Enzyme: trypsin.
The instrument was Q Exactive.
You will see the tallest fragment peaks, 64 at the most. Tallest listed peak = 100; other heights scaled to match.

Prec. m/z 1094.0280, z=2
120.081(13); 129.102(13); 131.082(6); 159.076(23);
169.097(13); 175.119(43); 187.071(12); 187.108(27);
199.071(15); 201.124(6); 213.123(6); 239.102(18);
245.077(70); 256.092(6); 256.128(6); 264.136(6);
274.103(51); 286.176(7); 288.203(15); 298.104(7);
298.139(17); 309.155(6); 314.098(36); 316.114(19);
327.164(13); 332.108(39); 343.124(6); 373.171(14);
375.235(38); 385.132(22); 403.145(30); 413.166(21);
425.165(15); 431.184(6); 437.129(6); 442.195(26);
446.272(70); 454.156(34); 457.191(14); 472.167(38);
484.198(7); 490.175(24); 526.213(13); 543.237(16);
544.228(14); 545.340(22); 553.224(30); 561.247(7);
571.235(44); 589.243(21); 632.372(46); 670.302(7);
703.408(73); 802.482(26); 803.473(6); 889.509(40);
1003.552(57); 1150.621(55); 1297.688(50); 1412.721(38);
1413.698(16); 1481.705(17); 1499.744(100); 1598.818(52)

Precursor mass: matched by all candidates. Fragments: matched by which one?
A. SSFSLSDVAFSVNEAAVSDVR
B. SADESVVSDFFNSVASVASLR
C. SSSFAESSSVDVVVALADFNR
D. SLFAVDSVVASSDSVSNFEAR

Option B.

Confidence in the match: almost certain, 99%
Fragment matches: 120.081 = immonium F | 131.082 = a2 | 159.076 = b2 | 169.097 = internal-SV-18 | 175.119 = y1 | 187.071 = internal-AD | 187.108 = internal-SV | 201.124 = internal-SL | 245.077 = internal-DE | 256.092 = b3-18 | 274.103 = b3 | 286.176 = internal-SVV | 288.203 = y2 | 298.104 = internal-ADE-18 | 314.098 = internal-DES-18 | 316.114 = internal-ADE | 332.108 = internal-DES | 375.235 = y3 | 385.132 = b4-18 | 403.145 = b4 | 446.272 = y4 | 472.167 = b5-18 | 490.175 = b5 | 545.340 = y5 | 561.247 = a6 | 571.235 = b6-18 | 589.243 = b6 | 632.372 = y6 | 670.302 = b7-18 | 703.408 = y7 | 802.482 = y8 | 889.509 = y9 | 1003.552 = y10 | 1150.621 = y11 | 1297.688 = y12 | 1412.721 = y13 | 1499.744 = y14 | 1598.818 = y15